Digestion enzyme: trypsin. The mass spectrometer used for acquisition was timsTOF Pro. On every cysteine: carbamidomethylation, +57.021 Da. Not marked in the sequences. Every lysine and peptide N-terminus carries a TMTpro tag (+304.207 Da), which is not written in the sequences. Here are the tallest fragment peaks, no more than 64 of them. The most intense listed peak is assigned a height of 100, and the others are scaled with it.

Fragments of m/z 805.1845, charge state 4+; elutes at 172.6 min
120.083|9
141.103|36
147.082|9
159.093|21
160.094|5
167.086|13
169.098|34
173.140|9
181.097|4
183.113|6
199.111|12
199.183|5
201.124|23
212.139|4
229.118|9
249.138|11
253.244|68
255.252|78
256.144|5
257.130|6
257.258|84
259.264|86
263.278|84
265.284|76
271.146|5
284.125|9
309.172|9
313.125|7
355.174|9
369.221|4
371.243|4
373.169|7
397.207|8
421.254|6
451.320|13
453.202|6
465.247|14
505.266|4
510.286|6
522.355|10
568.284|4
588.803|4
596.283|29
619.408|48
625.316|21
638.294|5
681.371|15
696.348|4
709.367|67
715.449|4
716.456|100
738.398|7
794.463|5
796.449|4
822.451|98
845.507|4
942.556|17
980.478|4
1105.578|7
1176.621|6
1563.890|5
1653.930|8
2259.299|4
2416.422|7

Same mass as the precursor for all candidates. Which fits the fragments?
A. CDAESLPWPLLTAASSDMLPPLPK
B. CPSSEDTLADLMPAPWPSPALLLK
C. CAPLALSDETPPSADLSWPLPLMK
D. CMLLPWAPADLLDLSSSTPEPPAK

D (CMLLPWAPADLLDLSSSTPEPPAK).

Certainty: 0.99
Identified fragments: 716.456 is y4 | 822.451 is b4 | 709.367 is b3 | 619.408 is y3 | 596.283 is b2 | 625.316 is internal PADLLD | 159.093 is imm. W | 942.556 is y6 | 681.371 is a3 | 465.247 is b1 | 451.320 is y1 | 522.355 is y2 | 355.174 is internal PWA | 284.125 is internal PAD | 397.207 is internal PADL | 1105.578 is b6 | 373.169 is internal SSTP | 1176.621 is b7 | 638.294 is internal PWAPAD | 568.284 is a2 | 845.507 is y5